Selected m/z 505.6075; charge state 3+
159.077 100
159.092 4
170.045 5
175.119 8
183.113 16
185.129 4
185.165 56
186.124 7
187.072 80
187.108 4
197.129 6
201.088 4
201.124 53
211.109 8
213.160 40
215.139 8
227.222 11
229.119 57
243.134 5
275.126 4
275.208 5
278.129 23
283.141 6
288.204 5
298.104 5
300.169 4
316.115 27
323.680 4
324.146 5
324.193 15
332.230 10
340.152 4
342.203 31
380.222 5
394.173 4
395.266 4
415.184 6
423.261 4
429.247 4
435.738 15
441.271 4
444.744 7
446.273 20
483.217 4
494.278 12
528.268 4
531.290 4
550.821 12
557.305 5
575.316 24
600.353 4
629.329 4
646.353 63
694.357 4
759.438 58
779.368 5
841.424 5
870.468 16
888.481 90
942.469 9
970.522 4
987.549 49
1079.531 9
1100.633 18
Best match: GEEVLVELAENGKK, 0.99
Modified residues: none
Monoisotopic mass: 1513.7988 Da
Precursor error: +1.2 ppm
Share of listed intensity explained: 86%
Bonds covered: 11 of 13
Peak labels:
| m/z | ion |
|---|---|
| 159.08 | a2 |
| 185.13 | internal LA |
| 185.17 | internal VL-CO |
| 186.12 | internal GK |
| 187.07 | b2 |
| 201.09 | internal AE |
| 201.12 | internal EV-CO |
| 211.11 | internal EV-H2O |
| 213.16 | internal VL |
| 215.14 | internal EL-CO |
| 229.12 | internal EV |
| 243.13 | internal EL |
| 275.21 | y2 |
| 298.10 | b3-H2O |
| 300.17 | internal NGK |
| 316.12 | b3 |
| 323.68 | y6++ |
| 324.19 | internal EVL-H2O |
| 332.23 | y3 |
| 342.20 | internal EVL |
| 380.22 | y7++ |
| 415.18 | b4 |
| 429.25 | y4-NH3 |
| 435.74 | y8-H2O++ |
| 441.27 | internal EVLV |
| 444.74 | y8++ |
| 446.27 | y4 |
| 494.28 | y9++ |
| 528.27 | b5 |
| 550.82 | y10++ |
| 557.31 | y5-H2O |
| 575.32 | y5 |
| 600.35 | y11++ |
| 629.33 | y6-NH3 |
| 646.35 | y6 |
| 759.44 | y7 |
| 870.47 | y8-H2O |
| 888.48 | y8 |
| 970.52 | y9-NH3 |
| 987.55 | y9 |
| 1100.63 | y10 |

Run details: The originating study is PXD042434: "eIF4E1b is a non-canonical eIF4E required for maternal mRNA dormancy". Sample origin: Danio rerio. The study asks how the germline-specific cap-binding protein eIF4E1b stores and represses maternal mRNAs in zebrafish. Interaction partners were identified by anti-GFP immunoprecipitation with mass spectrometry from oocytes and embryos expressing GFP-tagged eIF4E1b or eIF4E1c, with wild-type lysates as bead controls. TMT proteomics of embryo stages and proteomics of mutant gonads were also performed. Digestion of the proteins employed trypsin. The experiment used HCD for fragmentation.